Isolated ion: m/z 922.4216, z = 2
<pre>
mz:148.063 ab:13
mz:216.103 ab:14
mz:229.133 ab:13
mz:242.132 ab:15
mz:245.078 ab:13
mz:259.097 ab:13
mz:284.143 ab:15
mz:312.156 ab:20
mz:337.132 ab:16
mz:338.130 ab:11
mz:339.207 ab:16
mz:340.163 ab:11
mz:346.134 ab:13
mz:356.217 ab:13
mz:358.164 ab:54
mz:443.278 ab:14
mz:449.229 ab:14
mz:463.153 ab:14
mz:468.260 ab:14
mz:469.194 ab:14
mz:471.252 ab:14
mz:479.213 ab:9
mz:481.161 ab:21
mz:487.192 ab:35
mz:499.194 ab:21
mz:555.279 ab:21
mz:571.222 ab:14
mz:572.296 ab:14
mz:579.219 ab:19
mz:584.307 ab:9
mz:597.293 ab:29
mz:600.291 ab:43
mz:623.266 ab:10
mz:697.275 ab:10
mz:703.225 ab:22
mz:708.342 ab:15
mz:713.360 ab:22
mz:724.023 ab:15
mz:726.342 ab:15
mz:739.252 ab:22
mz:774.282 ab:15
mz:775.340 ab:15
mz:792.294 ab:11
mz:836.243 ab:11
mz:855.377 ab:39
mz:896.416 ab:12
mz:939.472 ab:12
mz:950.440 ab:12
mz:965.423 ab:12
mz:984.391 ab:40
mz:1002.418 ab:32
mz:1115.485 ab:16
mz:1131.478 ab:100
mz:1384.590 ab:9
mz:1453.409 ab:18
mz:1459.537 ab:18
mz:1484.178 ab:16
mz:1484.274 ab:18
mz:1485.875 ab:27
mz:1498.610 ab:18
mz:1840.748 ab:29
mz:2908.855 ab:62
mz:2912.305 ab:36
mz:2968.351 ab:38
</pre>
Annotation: 148.06: y1+; 245.08: b2+; 259.10: y2-H2O+; 339.21: PIQ internal; 358.16: b3+; 469.19: b4-H2O+; 471.25: DIEI internal; 572.30: a5+; 597.29: PIQEE internal; 600.29: b5+; 1131.48: y9+
Sequences that fit:
* EDIEIIPIQEEEEEE	very likely, 85%
Molecular formula: C78H122N16O35 | Theoretical neutral mass: 1842.8258 Da | Mass error: +1.5 ppm | Explained intensity: 24% | Backbone bonds with an ion: 5 of 14 | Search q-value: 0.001 | Protein's organism: Homo sapiens | Measured neutral mass: 1842.829 Da | Residues whose order the peaks leave open: E1-D2, E4-I5, P7-E14

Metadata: Sample origin: Homo sapiens. Conditions of this sample: run type: fraction series; strain: IHW09093; material: HLA-homozygous B lymphoblastoid cells; medium: RPMI with 15% fetal bovine serum and sodium pyruvate; extract: HLA-DQ-bound peptides (SPVL3 antibody affinity eluate); fraction: RP-HPLC fraction 23. No protease step here; the peptides were measured undigested. Spectrometer: TripleTOF 5600.